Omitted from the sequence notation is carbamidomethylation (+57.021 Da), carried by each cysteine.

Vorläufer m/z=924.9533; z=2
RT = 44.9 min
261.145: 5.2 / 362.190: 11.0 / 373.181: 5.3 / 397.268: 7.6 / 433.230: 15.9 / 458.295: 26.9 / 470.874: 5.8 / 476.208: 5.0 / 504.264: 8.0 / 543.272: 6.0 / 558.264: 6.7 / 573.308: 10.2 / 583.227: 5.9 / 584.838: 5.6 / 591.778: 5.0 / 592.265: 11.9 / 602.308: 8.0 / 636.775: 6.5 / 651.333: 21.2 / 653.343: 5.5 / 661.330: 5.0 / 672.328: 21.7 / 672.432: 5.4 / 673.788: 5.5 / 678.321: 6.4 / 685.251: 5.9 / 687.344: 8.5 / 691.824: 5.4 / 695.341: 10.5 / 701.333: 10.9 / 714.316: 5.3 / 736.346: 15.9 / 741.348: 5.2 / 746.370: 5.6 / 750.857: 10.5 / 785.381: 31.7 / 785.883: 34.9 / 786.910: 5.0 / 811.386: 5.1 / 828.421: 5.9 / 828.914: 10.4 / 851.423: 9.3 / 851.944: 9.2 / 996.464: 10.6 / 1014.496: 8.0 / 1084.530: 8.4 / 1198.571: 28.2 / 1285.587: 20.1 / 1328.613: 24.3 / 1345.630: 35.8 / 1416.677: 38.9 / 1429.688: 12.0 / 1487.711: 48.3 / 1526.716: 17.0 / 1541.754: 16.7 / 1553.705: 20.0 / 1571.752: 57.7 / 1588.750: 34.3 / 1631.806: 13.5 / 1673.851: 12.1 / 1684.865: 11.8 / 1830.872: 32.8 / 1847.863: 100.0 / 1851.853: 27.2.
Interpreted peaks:
261.145  y2 +LE
362.190  y3 +T
433.230  y4 +A
504.264  y5 +A
651.333  y6 +F
543.272  b5
785.381  b7 +NQ
1084.530  b10 +DLA
1198.571  b11 +N
1345.630  b12 +F
1416.677  b13 +A
1487.711  b14 +A
1588.750  b15 +T
851.423  b16^2+ +L
996.464  b9-NH3
1328.613  b12-NH3
1571.752  b15-NH3
785.883  b15-H2O^2+
Top hit: AKLDDNQDLANFAATLE - very high
Formula: C79H125N21O30 | Share of listed intensity explained: 43% | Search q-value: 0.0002 | Organism: Caulobacter vibrioides | Precursor neutral mass: 1847.892 Da | Order not shown by the fragments: A1-D5, N6-Q7, D8-A10

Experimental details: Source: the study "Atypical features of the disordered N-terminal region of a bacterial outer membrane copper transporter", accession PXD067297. Sample from Caulobacter vibrioides NA1000. Recorded for this sample: strain: NA1000; medium: PYE. Digestion protease: trypsin. Measured on timsTOF Pro.